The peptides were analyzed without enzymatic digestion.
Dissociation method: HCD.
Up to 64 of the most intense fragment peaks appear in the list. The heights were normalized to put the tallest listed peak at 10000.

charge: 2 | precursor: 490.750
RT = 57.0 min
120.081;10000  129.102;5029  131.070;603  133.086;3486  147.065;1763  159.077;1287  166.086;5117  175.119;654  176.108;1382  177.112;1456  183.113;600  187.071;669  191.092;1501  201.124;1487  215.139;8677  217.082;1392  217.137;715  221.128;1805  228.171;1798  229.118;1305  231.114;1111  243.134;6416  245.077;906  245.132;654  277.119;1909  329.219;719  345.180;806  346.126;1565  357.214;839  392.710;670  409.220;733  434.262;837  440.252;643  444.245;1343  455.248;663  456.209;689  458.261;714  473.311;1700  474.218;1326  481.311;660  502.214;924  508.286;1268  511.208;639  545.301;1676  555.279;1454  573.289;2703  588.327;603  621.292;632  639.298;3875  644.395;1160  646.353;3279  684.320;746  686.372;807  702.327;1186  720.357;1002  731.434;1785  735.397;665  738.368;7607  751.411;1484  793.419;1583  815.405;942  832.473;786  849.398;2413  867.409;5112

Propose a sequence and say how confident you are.
IEVKTDEF (high); else LEDKSLEF (very low)

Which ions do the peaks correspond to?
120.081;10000 [immonium F]  129.102;5029 [unknown]  131.070;603 [unknown]  133.086;3486 [unknown]  147.065;1763 [unknown]  159.077;1287 [unknown]  166.086;5117 [y1]  175.119;654 [unknown]  176.108;1382 [unknown]  177.112;1456 [unknown]  183.113;600 [unknown]  187.071;669 [unknown]  191.092;1501 [unknown]  201.124;1487 [EV-CO internal]  215.139;8677 [a2]  217.082;1392 [TD internal]  217.137;715 [unknown]  221.128;1805 [unknown]  228.171;1798 [VK internal]  229.118;1305 [EV internal]  231.114;1111 [unknown]  243.134;6416 [b2]  245.077;906 [DE internal]  245.132;654 [unknown]  277.119;1909 [y2-H2O]  329.219;719 [VKT internal]  345.180;806 [KTD internal]  346.126;1565 [TDE internal]  357.214;839 [EVK internal]  392.710;670 [unknown]  409.220;733 [unknown]  434.262;837 [unknown]  440.252;643 [unknown]  444.245;1343 [VKTD internal]  455.248;663 [unknown]  456.209;689 [unknown]  458.261;714 [EVKT internal]  473.311;1700 [unknown]  474.218;1326 [KTDE internal]  481.311;660 [unknown]  502.214;924 [unknown]  508.286;1268 [unknown]  511.208;639 [y4]  545.301;1676 [unknown]  555.279;1454 [unknown]  573.289;2703 [unknown]  588.327;603 [unknown]  621.292;632 [y5-H2O]  639.298;3875 [y5]  644.395;1160 [unknown]  646.353;3279 [unknown]  684.320;746 [unknown]  686.372;807 [b6]  702.327;1186 [unknown]  720.357;1002 [y6-H2O]  731.434;1785 [unknown]  735.397;665 [unknown]  738.368;7607 [y6]  751.411;1484 [unknown]  793.419;1583 [unknown]  815.405;942 [unknown]  832.473;786 [unknown]  849.398;2413 [y7-H2O]  867.409;5112 [y7]

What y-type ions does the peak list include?
y1, y4, y5, y6 and y7.